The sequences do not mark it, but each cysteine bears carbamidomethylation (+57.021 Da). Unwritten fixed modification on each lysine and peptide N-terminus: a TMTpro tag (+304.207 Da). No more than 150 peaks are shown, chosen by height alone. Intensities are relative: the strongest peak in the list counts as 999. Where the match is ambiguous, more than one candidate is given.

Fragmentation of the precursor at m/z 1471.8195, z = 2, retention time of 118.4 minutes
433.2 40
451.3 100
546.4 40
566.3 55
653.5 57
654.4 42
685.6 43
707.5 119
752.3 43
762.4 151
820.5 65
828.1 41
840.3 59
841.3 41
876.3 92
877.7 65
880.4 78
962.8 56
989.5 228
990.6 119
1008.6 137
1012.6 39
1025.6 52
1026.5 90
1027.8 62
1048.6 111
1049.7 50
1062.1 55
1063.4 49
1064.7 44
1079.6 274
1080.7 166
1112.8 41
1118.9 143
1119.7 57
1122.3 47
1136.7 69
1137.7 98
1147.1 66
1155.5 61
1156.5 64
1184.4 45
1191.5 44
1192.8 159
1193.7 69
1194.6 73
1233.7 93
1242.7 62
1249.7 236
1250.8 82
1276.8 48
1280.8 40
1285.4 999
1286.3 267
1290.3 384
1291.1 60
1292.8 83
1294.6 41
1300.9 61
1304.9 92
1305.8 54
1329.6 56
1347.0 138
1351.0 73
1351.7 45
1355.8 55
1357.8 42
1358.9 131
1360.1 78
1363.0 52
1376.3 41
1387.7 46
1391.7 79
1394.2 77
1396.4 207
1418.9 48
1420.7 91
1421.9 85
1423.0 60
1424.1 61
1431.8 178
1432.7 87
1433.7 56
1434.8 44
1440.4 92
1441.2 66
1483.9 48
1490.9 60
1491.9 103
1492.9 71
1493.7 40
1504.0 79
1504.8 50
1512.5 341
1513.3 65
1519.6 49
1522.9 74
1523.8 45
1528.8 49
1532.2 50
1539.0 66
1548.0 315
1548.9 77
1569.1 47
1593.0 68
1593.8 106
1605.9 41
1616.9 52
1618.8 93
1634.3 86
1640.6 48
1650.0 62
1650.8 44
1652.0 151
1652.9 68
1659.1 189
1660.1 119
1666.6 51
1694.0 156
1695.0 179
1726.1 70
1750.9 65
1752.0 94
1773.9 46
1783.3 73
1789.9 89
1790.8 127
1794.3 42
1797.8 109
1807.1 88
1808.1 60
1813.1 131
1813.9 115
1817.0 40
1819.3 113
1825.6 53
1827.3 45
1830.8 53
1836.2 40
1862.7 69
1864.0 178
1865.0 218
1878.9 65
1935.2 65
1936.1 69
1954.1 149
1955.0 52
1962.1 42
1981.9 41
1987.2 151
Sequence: QITDNIFLTTAEVIAQQVSDK 99%
Mods: only the fixed ones; Error: -0.4 ppm; Bond coverage: 16 of 20; Protein: NADP-dependent malic enzyme (ME1, P48163); Organism: Homo sapiens
Fragment matches: 451.3 -> y1; 566.3 -> y2; 653.5 -> y3; 880.4 -> y5; 1008.6 -> y6; 1079.6 -> y7; 1192.8 -> y8; 1420.7 -> y10; 1491.9 -> y11; 1593.0 -> y12; 1694.0 -> y13; 1807.1 -> y14; 1954.1 -> y15; 546.4 -> b2; 762.4 -> b4; 989.5 -> b6; 1136.7 -> b7; 1249.7 -> b8; 1522.9 -> b11; 1652.0 -> b12; 1750.9 -> b13; 1864.0 -> b14; 1935.2 -> b15; 1119.7 -> b7-NH3; 1504.8 -> b11-H2O; 990.6 -> b6 M+1; 1080.7 -> y7 M+1; 1193.7 -> y8 M+1; 1250.8 -> b8 M+1; 1421.9 -> y10 M+1; 1492.9 -> y11 M+1; 1523.8 -> b11 M+1; 1652.9 -> b12 M+1; 1695.0 -> y13 M+1; 1808.1 -> y14 M+1; 1865.0 -> b14 M+1; 1955.0 -> y15 M+1

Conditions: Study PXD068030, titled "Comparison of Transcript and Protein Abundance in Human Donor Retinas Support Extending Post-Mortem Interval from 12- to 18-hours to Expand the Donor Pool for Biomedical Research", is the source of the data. Sampled organism(s): Homo sapiens. Conditions of this sample: material: retina (macular punch inferior to fovea); mixed in multiplex: post-mortem interval 12 h and 18 h, 7 donors; fraction: high pH fraction 33% acetonitrile. Protein cleavage by trypsin. Which instrument and fragmentation? Orbitrap Eclipse and CID. The fragment scans are low resolution (about ±0.5 m/z).